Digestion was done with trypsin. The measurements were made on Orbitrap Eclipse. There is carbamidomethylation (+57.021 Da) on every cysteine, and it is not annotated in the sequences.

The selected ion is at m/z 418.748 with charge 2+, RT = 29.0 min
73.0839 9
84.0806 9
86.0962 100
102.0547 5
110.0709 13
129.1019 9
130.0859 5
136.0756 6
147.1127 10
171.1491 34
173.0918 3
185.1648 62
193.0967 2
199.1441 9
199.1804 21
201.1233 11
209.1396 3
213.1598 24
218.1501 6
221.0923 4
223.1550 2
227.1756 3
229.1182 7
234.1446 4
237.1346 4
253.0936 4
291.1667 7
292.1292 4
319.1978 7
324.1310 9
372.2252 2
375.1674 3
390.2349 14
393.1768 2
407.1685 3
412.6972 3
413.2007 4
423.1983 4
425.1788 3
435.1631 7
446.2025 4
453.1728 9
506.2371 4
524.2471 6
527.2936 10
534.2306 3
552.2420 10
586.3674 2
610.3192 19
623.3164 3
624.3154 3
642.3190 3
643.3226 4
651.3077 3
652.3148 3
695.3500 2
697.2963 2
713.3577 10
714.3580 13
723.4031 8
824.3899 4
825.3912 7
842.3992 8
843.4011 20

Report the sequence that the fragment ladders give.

The 2+ precursor ion, m/z 418.748, has neutral mass 835.481 Da.

y series, C-terminal end first, starting from the mass of water plus a proton (19.018):
y1 147.1127: +128.0949 = K
y2 218.1501: +71.0374 = A
y3 319.1978: +101.0477 = T
y4 390.2349: +71.0371 = A
y6 610.3192: +220.0843 = a mass that would fit G + Y
y7 723.4031: +113.0839 = L/I
Whole peptide (MH+) minus the last y ion: 113.09 = L/I

That gives LL[220.0843 Da]ATAK; these steps do not settle the rest. I and L are not distinguished.

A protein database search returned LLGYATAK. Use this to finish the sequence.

The gap of 220.0843 is GY, calculated 220.085.
The peptide's calculated mass is 835.480 Da.

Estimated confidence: near certain, 99%
Assigned peaks: 84.0806 imm(K-NH3), 86.0962 imm(L/I), 129.1019 y1-H2O+, 130.0859 y1-NH3+, 136.0756 imm(Y), 147.1127 y1+, 199.1804 a2+, 201.1233 y2-NH3+, 218.1501 y2+, 227.1756 b2+, 292.1292 GYA internal, 319.1978 y3+, 372.2252 y4-H2O+, 390.2349 y4+, 393.1768 GYAT internal, 610.3192 y6+, 723.4031 y7+
Another precursor seems to contribute: VLVVEADHVGSK (3+, m/z 418.24): 213.1598 b2+, 234.1446 y2+, 291.1667 y3+, 527.2936 y5+, 642.3190 y6+, 713.3577 y7+, 842.3992 y8+